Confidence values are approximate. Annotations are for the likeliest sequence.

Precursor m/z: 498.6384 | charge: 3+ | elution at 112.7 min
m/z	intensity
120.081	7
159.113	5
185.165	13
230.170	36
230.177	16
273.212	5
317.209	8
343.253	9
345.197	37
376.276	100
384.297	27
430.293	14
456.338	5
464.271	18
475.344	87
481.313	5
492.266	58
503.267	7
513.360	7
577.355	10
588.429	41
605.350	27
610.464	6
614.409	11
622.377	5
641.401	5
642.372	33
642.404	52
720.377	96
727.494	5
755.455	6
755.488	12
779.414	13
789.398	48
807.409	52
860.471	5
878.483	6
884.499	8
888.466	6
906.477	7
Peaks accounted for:
| m/z | ion |
|---|---|
| 376.276 | y(1) +K[TMT6plex] |
| 475.344 | y(2) +V |
| 588.429 | y(3) +L |
| 345.197 | b(1) +[TMT6plex]-D |
| 492.266 | b(2) +F |
| 605.350 | b(3) +I |
| 720.377 | b(4) +D |
| 807.409 | b(5) +S |
| 906.477 | b(6) +V |
| 789.398 | b(5)-18 |
| 888.466 | b(6)-18 |
| 464.271 | a(2) |
| 577.355 | a(3) |
| 779.414 | a(5) |
| 878.483 | a(6) |
| 120.081 | imm. F |
| 230.170 | intact tag |
Candidate: [TMT6plex]-DFIDSVLVK[TMT6plex]
Match confidence: 99%
Alternative assignments: -
Calculated mass: 1492.8907 Da
Error: +1.8 ppm
Explained intensity: 71%
Cleavages seen: 8 of 8
From protein: TOM1-like protein 2 (TOM1L2, Q6ZVM7)
Protein's organism: Homo sapiens
Neutral mass: 1492.893 Da

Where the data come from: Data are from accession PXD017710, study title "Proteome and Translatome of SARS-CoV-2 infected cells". The analysed material came from Homo sapiens. Digest: trypsin. Instrument used: Q Exactive HF. Fragmentation used: HCD.